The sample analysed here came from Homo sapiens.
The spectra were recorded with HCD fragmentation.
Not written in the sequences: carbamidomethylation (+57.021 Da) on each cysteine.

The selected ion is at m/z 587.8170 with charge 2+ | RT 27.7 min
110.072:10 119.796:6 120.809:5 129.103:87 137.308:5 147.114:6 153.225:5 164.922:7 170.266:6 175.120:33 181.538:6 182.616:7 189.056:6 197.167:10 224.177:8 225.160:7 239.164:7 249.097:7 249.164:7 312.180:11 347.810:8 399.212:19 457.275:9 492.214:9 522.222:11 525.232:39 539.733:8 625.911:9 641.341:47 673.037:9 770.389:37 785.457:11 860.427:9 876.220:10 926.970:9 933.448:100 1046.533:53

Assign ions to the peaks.
imm H (110.07), y1 (175.12), b2-H2O (224.18), b2-NH3 (225.16), y2 (312.18), y3 (399.21), y5 (641.34), y6 (770.39), y7 (933.45), y8 (1046.53)

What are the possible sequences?
KLYELESHR (99%)

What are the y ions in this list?
y1, y2, y3, y5, y6, y7 and y8.

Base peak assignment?
The ion y7 accounts for m/z 933.448: the last 7 residues (YELESHR), charge 1+.

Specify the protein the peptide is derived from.
Intraflagellar transport protein 74 homolog (IFT74, Q96LB3), residues 280 to 288.

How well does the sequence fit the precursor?
With a calculated m/z of 587.8144, the error comes to +4.4 ppm.